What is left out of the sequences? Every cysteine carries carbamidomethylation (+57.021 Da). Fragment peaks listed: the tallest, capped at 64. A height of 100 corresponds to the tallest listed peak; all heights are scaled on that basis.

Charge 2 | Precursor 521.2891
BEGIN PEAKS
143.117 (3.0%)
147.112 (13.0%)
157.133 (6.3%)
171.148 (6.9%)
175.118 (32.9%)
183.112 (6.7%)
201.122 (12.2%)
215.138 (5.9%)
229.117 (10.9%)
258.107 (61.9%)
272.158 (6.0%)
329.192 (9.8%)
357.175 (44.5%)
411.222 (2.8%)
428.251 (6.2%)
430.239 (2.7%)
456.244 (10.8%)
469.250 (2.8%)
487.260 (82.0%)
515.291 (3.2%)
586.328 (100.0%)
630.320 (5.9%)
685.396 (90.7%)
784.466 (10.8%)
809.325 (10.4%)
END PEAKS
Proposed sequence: GAEVVVGTPGR - 0.85
Mods: none
Chemical formula: C44H76N14O15
Error: +2.1 ppm
Matched intensity: 87%
Bond coverage: 7 of 10
Order not fixed by the main ion series: G1-E3, P9-G10
Matched peaks: 175.118 -> y(1), 329.192 -> y(3), 430.239 -> y(4), 487.260 -> y(5), 586.328 -> y(6), 685.396 -> y(7), 784.466 -> y(8), 258.107 -> b(3), 357.175 -> b(4), 456.244 -> b(5), 469.250 -> y(5)-18, 428.251 -> a(5), 201.122 -> int. EV-28, 229.117 -> int. EV

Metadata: Digestion: trypsin. Data acquired on Q Exactive HF.